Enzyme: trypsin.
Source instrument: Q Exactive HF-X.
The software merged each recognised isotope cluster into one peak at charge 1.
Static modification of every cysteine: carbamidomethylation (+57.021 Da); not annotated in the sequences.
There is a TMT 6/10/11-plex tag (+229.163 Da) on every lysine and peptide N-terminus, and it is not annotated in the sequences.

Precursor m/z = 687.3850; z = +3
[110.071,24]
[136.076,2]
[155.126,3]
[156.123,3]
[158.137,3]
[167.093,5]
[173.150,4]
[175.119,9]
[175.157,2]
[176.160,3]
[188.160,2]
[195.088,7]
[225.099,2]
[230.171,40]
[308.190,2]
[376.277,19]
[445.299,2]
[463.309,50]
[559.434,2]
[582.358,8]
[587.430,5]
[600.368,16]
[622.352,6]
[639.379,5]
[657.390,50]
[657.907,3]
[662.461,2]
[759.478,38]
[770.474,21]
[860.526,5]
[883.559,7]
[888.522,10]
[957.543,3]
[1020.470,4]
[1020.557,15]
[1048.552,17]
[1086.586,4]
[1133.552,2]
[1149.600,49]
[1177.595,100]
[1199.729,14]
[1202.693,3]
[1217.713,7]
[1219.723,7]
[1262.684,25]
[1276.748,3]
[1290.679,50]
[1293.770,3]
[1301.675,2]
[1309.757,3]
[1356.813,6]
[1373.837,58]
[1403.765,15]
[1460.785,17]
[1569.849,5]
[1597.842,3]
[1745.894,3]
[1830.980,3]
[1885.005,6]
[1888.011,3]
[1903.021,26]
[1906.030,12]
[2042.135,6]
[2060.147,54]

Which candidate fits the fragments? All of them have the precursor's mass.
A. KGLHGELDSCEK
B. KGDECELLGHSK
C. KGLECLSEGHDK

KGDECELLGHSK, option B.

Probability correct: 0.99
Explained peaks: 110.071 is immonium H | 167.093 is int GH-CO | 195.088 is int GH | 225.099 is int HS | 230.171 is intact tag | 376.277 is y1 | 445.299 is y2-H2O | 463.309 is y2 | 559.434 is a1 | 582.358 is y3-H2O | 587.430 is b1 | 600.368 is y3 | 639.379 is y4-H2O | 657.390 is y4 | 759.478 is b3 | 770.474 is y5 | 860.526 is a4 | 883.559 is y6 | 888.522 is b4 | 1020.557 is a5 | 1048.552 is b5 | 1149.600 is a6 | 1177.595 is b6 | 1262.684 is a7 | 1290.679 is b7 | 1301.675 is y9 | 1403.765 is b8 | 1460.785 is b9 | 1569.849 is a10 | 1597.842 is b10 | 2060.147 is parent